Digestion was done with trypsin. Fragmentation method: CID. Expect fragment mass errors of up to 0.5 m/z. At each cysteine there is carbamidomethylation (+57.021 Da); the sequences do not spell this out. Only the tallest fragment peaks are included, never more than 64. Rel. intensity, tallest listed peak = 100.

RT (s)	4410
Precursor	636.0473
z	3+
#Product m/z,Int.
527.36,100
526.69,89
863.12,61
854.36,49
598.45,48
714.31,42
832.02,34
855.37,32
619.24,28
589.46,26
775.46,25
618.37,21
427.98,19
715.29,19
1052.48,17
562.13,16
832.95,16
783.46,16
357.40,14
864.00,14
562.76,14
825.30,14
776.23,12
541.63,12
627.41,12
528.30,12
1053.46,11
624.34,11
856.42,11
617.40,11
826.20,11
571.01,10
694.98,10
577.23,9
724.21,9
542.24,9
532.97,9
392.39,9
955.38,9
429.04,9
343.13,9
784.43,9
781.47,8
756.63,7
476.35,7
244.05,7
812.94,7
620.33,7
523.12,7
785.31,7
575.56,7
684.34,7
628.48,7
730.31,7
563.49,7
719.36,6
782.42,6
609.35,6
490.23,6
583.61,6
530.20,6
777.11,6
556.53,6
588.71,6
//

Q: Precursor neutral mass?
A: The neutral mass is 1905.120 Da, from (m/z − 1.00728) × 3.

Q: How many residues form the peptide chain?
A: It has 17 residues.

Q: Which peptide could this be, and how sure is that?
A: KTVLELVAPPQLVEELK
Conf.: 0.99

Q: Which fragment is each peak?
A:
ion	m/z
b7 2+	392.39
b8 2+	427.98
b9 2+	476.35
y9 2+	526.69
y10 2+	562.13
b11 2+	588.71
y5	617.40
b6	684.34
b13 2+	694.98
y6	730.31
b7	783.46
b7 isotope	784.43
b8	854.36
b8 isotope	855.37
y8	955.38
y9	1052.48
y9 isotope	1053.46

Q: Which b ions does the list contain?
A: b6, b7, b8, b9, b11 and b13.